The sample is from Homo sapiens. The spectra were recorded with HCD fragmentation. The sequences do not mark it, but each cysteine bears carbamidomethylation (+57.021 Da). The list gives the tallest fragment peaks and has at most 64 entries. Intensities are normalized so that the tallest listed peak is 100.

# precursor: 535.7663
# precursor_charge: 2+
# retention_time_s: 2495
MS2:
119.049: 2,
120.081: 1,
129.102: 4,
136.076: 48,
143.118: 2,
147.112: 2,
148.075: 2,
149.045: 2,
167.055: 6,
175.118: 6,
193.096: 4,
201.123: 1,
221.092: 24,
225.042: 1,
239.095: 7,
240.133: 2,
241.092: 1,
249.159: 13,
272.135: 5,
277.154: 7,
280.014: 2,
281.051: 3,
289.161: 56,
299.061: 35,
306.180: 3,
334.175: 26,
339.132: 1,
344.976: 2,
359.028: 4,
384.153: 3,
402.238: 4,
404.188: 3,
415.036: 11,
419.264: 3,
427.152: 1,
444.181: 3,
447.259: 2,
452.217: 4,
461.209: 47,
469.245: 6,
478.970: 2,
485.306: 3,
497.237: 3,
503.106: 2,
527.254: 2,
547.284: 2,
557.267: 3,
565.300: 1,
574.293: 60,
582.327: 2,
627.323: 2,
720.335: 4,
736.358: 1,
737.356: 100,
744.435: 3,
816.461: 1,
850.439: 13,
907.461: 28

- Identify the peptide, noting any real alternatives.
  YGIYLGDNR
ID confidence: 99%
Close rivals: n/a

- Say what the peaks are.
  136.076 immonium Y
175.118 y1+
193.096 a2+
221.092 b2+
249.159 int. IY-CO
272.135 y2-NH3+
277.154 int. IY
289.161 y2+
306.180 a3+
334.175 b3+
404.188 y3+
444.181 y4-NH3+
447.259 int. GIYL
461.209 y4+
469.245 a4+
497.237 b4+
527.254 prec-NH3++
557.267 y5-NH3+
574.293 y5+
720.335 y6-NH3+
737.356 y6+
850.439 y7+
907.461 y8+

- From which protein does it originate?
  Lecithin retinol acyltransferase (LRAT, O95237), residues 61 to 69.